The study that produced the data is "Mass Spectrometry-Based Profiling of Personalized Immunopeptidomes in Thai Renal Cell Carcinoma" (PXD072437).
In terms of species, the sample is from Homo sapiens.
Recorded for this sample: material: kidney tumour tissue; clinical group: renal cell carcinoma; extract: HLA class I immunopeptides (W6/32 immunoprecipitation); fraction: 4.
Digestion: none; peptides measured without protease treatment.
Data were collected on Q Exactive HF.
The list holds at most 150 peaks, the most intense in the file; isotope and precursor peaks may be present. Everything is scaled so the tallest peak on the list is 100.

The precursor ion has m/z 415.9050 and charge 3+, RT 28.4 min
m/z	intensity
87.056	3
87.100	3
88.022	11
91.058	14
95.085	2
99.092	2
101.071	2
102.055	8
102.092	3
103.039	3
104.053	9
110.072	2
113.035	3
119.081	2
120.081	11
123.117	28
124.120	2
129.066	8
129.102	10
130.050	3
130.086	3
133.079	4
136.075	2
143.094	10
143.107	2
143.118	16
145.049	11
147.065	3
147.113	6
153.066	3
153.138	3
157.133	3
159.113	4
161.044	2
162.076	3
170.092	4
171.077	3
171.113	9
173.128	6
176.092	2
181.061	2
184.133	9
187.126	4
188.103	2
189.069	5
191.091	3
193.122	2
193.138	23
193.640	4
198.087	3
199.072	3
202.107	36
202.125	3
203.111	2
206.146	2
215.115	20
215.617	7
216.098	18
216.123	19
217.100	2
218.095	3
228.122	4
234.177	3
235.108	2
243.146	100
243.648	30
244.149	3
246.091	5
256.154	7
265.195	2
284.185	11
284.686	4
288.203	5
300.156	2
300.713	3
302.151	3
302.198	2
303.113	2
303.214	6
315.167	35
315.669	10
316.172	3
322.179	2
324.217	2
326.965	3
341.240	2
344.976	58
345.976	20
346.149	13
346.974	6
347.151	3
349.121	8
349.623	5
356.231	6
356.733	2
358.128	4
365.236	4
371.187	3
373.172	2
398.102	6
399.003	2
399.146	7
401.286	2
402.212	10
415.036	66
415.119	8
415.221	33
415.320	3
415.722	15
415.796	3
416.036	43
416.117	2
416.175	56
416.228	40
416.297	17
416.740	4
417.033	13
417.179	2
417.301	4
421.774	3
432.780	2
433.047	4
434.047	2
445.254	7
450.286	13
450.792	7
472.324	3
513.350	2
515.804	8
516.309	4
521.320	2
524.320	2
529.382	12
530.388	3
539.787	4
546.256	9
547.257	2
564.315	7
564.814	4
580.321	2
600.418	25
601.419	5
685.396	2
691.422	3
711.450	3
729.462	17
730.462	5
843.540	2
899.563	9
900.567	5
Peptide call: TNMGLEAIIRK, 0.99
Precursor mass error: +1.7 ppm
Matched intensity: 17%
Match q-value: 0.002
Taxon: Homo sapiens
Measured neutral mass: 1244.693 Da
Peak annotations: y1 +K (147.113) | y2 +R (303.214) | y4 +II (529.382) | y4++ (265.195) | y5 +A (600.418) | y5++ (300.713) | y6 +E (729.462) | y6++ (365.236) | y7++ +L (421.774) | y8 +G (899.563) | y8++ (450.286) | y9++ +M (515.804) | b2 +TN (216.098) | y1-H2O (129.102) | y1-NH3 (130.086) | y6-H2O (711.450) | y6-H2O++ (356.231) | y10-NH3++ (564.315) | b2-H2O (198.087) | b2-NH3 (199.072) | a2 (188.103) | Imm-N (87.056) | Imm-E (102.055) | Imm-M (104.053) | b2 M+1 (217.100) | y6-H2O++ M+1 (356.733) | y8++ M+1 (450.792) | y9++ M+1 (516.309) | y4 M+1 (530.388) | y10-NH3++ M+1 (564.814) | y5 M+1 (601.419) | y6 M+1 (730.462) | y8 M+1 (900.567)